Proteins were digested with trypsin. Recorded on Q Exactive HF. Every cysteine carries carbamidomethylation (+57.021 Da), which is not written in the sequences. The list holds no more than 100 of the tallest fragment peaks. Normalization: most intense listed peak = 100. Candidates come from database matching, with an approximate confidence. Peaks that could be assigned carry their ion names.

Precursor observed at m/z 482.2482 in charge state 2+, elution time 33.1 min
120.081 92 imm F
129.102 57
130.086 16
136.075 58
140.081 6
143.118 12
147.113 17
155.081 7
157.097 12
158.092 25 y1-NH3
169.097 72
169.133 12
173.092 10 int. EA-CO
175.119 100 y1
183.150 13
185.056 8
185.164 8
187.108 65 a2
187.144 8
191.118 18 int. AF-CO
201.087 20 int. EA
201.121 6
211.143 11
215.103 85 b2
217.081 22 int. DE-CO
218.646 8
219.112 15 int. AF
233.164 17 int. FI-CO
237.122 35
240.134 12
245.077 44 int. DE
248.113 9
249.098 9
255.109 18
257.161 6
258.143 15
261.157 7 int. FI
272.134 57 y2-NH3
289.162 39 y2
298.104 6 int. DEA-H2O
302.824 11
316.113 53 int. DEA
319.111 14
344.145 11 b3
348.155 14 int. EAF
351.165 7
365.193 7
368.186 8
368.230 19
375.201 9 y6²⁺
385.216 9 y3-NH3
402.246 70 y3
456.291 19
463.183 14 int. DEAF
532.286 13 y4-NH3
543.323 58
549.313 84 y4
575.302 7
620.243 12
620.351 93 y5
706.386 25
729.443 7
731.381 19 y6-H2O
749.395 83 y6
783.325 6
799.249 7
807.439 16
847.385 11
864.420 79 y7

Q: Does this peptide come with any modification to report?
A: No, none.

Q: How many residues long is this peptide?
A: The peptide is 8 residues long.

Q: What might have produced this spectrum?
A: VDEAFINR - confident
Probable second peptide in the scan: GVTYSAPLR, charge 2, m/z 482.27; its peaks: 157.10: b2 | 258.14: b3 | 456.29: y4 | 543.32: y5 | 706.39: y6 | 807.44: y7